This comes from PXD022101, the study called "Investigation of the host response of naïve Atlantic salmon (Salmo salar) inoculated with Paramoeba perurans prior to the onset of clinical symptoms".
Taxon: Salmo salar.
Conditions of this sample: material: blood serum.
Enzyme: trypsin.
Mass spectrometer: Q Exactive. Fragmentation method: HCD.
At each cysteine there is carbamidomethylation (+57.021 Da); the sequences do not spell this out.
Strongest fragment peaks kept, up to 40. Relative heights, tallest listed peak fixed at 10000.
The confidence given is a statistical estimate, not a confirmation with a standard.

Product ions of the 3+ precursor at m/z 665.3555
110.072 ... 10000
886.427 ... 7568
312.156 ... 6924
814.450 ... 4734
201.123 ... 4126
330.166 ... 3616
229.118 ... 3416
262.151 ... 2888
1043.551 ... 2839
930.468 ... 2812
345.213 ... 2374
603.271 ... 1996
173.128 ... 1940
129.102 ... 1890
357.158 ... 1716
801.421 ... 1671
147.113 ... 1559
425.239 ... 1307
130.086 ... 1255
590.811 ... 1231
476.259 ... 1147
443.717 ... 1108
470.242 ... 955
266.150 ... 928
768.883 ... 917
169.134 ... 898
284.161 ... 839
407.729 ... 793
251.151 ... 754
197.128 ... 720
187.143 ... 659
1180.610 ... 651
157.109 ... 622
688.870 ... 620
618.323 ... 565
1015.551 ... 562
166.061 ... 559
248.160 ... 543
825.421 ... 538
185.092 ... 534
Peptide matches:
- RPIAFTDEIHPVCLPTK (confidence 99%)
Calculated monoisotopic mass: 1993.0455 Da
Error: -0.4 ppm
Matched intensity: 52%
Bond coverage: 9 of 16
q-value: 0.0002
Stretches of unproven order: R1-D7, P11-V12
Fragment assignments:
y1+: 147.113
y2+: 248.160
y3+: 345.213
y5+: 618.323
y7+: 814.450
y7++: 407.729
y8++: 476.259
b7+: 801.421
b8+: 930.468
b9+: 1043.551
b10+: 1180.610
b10++: 590.811
b12++: 688.870
b13++: 768.883
b14++: 825.421
y1-H2O+: 129.102
y1-NH3+: 130.086
a9+: 1015.551
int PV-CO: 169.134
int PV: 197.128
int IH: 251.151
int PVC: 357.158
int PVCL: 470.242
immonium H: 110.072